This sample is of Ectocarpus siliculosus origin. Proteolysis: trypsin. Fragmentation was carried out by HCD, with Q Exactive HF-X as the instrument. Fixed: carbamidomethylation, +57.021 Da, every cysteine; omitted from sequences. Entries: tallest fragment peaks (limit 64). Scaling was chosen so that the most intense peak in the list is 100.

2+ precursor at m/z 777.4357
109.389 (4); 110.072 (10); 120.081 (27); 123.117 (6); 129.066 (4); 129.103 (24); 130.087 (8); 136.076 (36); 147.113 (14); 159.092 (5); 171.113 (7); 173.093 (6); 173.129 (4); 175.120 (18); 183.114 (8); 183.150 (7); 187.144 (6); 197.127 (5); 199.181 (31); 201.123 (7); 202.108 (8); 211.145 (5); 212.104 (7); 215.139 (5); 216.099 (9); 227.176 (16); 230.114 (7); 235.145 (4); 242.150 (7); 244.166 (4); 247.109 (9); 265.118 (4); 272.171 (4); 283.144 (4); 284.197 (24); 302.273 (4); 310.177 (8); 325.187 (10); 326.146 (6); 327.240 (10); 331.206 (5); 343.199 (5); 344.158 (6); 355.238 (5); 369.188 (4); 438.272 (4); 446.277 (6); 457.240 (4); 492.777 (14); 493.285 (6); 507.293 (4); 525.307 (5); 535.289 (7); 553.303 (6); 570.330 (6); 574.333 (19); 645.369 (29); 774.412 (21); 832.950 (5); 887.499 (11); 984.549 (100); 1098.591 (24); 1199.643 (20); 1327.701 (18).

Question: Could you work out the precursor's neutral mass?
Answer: In daltons, 1552.857, from (m/z − 1.00728) × 2.

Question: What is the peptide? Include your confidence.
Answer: LLGATNPLEAGAGTIR - 99%

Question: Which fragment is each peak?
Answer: 129.07 = int. GA; 171.11 = int. LG; 173.09 = int. AT; 175.12 = y1; 183.15 = int. PL-CO; 187.14 = int. TI-CO; 197.13 = int. TI-H2O; 199.18 = a2; 211.15 = int. PL; 212.10 = int. NP; 215.14 = int. TI; 216.10 = int. TN; 227.18 = b2; 230.11 = int. GAT; 242.15 = int. LGA; 284.20 = b3; 325.19 = int. NPL; 327.24 = a4; 343.20 = int. LGAT; 344.16 = int. GATN; 355.24 = b4; 438.27 = b5-H2O; 446.28 = y4; 492.78 = y10^2; 553.30 = b6-NH3; 570.33 = b6; 574.33 = y6; 645.37 = y7; 774.41 = y8; 887.50 = y9; 984.55 = y10; 1098.59 = y11; 1199.64 = y12; 1327.70 = y14

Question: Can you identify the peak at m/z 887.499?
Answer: The ion y9 accounts for m/z 887.499: the last 9 residues (LEAGAGTIR), charge 1+.

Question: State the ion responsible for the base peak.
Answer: That peak, m/z 984.549, is y10: the last 10 residues (PLEAGAGTIR), charge 1+.

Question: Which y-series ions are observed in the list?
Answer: y1, y4, y6, y7, y8, y9, y10, y11, y12 and y14.